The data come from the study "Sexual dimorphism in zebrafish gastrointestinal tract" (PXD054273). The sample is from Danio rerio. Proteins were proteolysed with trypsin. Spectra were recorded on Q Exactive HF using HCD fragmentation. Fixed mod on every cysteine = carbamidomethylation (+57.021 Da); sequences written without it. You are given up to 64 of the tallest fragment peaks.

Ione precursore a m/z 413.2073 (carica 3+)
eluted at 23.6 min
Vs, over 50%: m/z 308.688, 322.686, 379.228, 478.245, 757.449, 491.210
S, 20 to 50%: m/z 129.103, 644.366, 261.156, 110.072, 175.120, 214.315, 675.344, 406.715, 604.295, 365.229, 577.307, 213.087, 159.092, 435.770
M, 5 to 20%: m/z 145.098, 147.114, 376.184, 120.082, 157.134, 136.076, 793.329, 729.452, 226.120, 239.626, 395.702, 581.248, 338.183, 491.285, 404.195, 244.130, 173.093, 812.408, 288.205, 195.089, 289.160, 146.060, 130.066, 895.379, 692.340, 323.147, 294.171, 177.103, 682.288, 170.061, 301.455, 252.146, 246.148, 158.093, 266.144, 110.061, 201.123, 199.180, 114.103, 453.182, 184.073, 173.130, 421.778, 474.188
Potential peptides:
1. NDPVHGGSWIR, very weak, 15%
2. NDPVHGGSWLR, very weak, 15%
Peak assignments for the first candidate:
  175.120 y1
  288.205 y2
  675.344 y6
  338.183 y6++
  812.408 y7
  406.715 y7++
  158.093 y1-NH3
  110.072 immonium H
  159.092 immonium W